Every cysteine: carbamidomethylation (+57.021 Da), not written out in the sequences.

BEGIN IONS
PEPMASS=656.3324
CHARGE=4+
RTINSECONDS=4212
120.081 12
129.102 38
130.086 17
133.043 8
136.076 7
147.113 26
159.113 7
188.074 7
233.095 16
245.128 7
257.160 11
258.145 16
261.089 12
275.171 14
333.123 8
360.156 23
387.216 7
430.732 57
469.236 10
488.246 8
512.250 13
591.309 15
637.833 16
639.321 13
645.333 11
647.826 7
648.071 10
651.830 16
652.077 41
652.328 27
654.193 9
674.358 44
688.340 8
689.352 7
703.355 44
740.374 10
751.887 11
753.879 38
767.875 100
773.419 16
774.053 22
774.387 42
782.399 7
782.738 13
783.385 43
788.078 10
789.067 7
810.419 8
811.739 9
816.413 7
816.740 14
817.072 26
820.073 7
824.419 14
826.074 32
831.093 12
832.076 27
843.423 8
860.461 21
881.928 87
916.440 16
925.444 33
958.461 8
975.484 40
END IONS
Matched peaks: 129.10 y1-H2O | 130.09 y1-NH3 | 136.08 Imm-Y | 147.11 y1 | 233.10 a2 | 257.16 y2-H2O | 258.15 y2-NH3 | 261.09 b2 | 275.17 y2 | 387.22 y6++ | 430.73 y7++ | 469.24 b12+++ | 488.25 y8++ | 512.25 b13+++ | 591.31 y20++++ | 639.32 b11++ | 651.83 precursor-H2O++++ | 652.08 precursor-NH3++++ | 652.33 precursor-NH3++++ iso1 | 674.36 y5 | 688.34 b18+++ | 703.36 b12++ | 740.37 b19+++ | 767.88 b13++ | 773.42 y6 | 783.39 b20+++ | 788.08 y20+++ | 824.42 b14++ | 826.07 b21+++ | 831.09 y21+++ | 843.42 y7-NH3 | 860.46 y7 | 881.93 b15++ | 916.44 b16-H2O++ | 925.44 b16++ | 958.46 y8-NH3 | 975.48 y8
ID: MEASRQAARYLQELDSVNREQK [almost certain, 99%]
PTMs: none
Formula: C108H180N36O38S
Mass error: +1.0 ppm
Cleavages seen: 13 of 21
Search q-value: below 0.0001
From protein: Structural maintenance of chromosomes protein (LOC113502179, A0A7E5WFC3)
Residues the ladder does not order: A3-L11

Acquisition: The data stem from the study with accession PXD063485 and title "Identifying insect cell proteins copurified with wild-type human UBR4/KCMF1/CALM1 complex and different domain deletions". Sample species: Trichoplusia ni. Experimental condition: strain: High Five cells; material: purified recombinant human UBR4/KCMF1/CALM1 complex with copurified insect proteins; extract: HisTrap affinity and size-exclusion purification. The sample was digested using trypsin. Instrument and fragmentation method: Orbitrap Exploris 480, HCD.